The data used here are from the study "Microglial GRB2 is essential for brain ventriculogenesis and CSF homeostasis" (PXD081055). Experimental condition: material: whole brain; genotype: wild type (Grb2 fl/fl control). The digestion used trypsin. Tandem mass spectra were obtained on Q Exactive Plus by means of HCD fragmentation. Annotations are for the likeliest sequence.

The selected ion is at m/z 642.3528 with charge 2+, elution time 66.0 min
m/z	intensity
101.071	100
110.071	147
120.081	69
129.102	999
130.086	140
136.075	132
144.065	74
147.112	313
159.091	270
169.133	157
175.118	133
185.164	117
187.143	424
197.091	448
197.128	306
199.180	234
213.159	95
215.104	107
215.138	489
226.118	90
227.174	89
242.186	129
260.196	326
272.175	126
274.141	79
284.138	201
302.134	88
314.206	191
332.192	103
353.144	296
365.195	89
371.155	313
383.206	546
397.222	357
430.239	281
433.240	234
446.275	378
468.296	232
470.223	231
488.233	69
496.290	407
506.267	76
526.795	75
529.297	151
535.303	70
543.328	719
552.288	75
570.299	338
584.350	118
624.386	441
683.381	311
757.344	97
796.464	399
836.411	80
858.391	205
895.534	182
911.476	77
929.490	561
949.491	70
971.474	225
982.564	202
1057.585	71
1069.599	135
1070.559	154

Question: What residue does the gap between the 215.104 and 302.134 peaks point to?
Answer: Gap 87.030: serine (S), residue mass 87.032.

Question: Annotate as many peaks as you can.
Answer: 129.10 y1-H2O; 197.09 b2-H2O; 796.46 y7; 570.30 y5; 147.11 y1; 371.16 b4-H2O; 683.38 y6; 433.24 y4; 470.22 b5-H2O; 982.56 y9; 895.53 y8; 110.07 imm. H; 130.09 y1-NH3; 1069.60 y10; 215.10 b2; 332.19 y3; 101.07 imm. Q; 302.13 b3; 274.14 a3; 526.80 y10-NH3²⁺; 552.29 y5-H2O; 144.07 b1; 535.30 y10²⁺; 488.23 b5

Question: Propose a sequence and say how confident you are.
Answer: (+42.01)-TASSVLLHTGQK
Probability correct: 0.99

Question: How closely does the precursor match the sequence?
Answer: Against the calculated m/z of 642.3513, the error is +2.3 ppm.

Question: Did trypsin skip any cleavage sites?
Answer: None were missed.

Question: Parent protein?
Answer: Aldo-keto reductase family 1 member A1 (Akr1a1, Q9JII6), residues 2 to 13 (other genes whose proteins hold it: 1).

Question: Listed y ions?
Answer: y1, y3, y4, y5, y6, y7, y8, y9 and y10.